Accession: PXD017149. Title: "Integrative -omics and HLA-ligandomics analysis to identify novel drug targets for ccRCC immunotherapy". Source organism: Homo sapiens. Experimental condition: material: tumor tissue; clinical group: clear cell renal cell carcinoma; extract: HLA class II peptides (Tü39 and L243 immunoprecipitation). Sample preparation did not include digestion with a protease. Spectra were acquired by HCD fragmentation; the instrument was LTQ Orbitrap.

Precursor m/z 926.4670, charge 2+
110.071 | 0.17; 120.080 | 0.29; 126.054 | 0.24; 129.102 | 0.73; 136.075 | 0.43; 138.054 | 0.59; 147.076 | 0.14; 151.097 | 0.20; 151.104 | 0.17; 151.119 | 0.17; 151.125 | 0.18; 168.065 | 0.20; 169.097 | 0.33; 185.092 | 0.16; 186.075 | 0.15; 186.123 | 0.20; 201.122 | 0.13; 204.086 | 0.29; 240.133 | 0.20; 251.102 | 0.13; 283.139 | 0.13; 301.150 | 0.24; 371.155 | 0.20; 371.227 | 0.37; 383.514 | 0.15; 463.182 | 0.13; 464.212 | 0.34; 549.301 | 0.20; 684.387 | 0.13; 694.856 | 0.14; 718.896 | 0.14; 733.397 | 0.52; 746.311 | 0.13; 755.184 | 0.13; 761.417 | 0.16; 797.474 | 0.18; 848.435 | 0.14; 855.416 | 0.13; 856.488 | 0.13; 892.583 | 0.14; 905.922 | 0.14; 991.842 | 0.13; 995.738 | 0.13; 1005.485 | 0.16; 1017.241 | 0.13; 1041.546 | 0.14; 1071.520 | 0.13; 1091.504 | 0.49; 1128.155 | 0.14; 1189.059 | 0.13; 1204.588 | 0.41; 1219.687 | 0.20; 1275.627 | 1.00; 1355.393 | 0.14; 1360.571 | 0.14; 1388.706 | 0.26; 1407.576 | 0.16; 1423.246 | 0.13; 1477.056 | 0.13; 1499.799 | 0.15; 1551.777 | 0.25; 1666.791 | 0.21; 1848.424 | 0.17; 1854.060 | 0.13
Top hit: GKDYIALNEDLRSWTA
Probability correct: 0.50
Alternative assignments: GKDYLALNEDLRSWTA, 0.50
The sequence fits with Ile and with Leu.
Assigned peaks, assuming the first:
110.071 | 0.17 "?"; 120.080 | 0.29 "?"; 126.054 | 0.24 "?"; 129.102 | 0.73 "?"; 136.075 | 0.43 "imm. Y"; 138.054 | 0.59 "?"; 147.076 | 0.14 "?"; 151.097 | 0.20 "?"; 151.104 | 0.17 "?"; 151.119 | 0.17 "?"; 151.125 | 0.18 "?"; 168.065 | 0.20 "?"; 169.097 | 0.33 "b2-NH3"; 185.092 | 0.16 "?"; 186.075 | 0.15 "?"; 186.123 | 0.20 "b2"; 201.122 | 0.13 "?"; 204.086 | 0.29 "?"; 240.133 | 0.20 "?"; 251.102 | 0.13 "?"; 283.139 | 0.13 "b3-H2O"; 301.150 | 0.24 "b3"; 371.155 | 0.20 "?"; 371.227 | 0.37 "?"; 383.514 | 0.15 "?"; 463.182 | 0.13 "?"; 464.212 | 0.34 "b4"; 549.301 | 0.20 "?"; 684.387 | 0.13 "?"; 694.856 | 0.14 "b12(2+)"; 718.896 | 0.14 "?"; 733.397 | 0.52 "y6"; 746.311 | 0.13 "?"; 755.184 | 0.13 "?"; 761.417 | 0.16 "b7"; 797.474 | 0.18 "?"; 848.435 | 0.14 "?"; 855.416 | 0.13 "?"; 856.488 | 0.13 "?"; 892.583 | 0.14 "?"; 905.922 | 0.14 "?"; 991.842 | 0.13 "?"; 995.738 | 0.13 "?"; 1005.485 | 0.16 "?"; 1017.241 | 0.13 "?"; 1041.546 | 0.14 "?"; 1071.520 | 0.13 "?"; 1091.504 | 0.49 "y9"; 1128.155 | 0.14 "?"; 1189.059 | 0.13 "?"; 1204.588 | 0.41 "y10"; 1219.687 | 0.20 "?"; 1275.627 | 1.00 "y11"; 1355.393 | 0.14 "?"; 1360.571 | 0.14 "?"; 1388.706 | 0.26 "b12"; 1407.576 | 0.16 "?"; 1423.246 | 0.13 "?"; 1477.056 | 0.13 "?"; 1499.799 | 0.15 "?"; 1551.777 | 0.25 "y13"; 1666.791 | 0.21 "y14"; 1848.424 | 0.17 "?"; 1854.060 | 0.13 "?"